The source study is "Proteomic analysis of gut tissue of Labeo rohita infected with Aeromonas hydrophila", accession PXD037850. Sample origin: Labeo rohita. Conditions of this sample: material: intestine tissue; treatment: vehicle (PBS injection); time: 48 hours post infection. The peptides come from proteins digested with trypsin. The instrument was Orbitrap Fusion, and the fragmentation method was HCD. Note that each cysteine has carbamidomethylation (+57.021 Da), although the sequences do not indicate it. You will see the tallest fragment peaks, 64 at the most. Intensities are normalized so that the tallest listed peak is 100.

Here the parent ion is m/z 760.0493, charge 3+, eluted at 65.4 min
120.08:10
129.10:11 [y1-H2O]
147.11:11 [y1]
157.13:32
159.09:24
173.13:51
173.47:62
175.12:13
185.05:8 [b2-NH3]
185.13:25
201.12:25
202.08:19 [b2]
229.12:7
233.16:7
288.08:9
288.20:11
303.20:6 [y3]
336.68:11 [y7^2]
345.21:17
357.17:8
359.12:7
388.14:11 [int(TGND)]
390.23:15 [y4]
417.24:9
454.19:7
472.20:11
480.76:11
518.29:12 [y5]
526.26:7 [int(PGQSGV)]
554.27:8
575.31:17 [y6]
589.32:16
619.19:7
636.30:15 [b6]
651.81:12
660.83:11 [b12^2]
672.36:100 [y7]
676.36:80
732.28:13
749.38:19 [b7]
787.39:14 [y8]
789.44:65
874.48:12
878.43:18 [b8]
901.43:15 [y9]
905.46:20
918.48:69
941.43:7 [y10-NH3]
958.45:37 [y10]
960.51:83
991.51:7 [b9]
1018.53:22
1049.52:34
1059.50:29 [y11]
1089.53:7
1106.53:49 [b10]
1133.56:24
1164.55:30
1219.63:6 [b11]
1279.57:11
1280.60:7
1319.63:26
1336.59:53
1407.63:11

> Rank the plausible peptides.
#1 SNPSHLIELDLTGNDPGQSGVK	99%

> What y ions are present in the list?
y1, y3, y4, y5, y6, y7, y8, y9, y10 and y11.

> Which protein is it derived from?
NACHT, LRR and PYD domains-containing protein 12 (H4Q32_028456, A0ABQ8L2X9), residues 1505 to 1526; the same sequence is also encoded elsewhere (other genes: 22).

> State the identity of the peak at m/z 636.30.
The peak at m/z 636.30 belongs to b6, i.e. the first 6 residues (SNPSHL), charge 1+.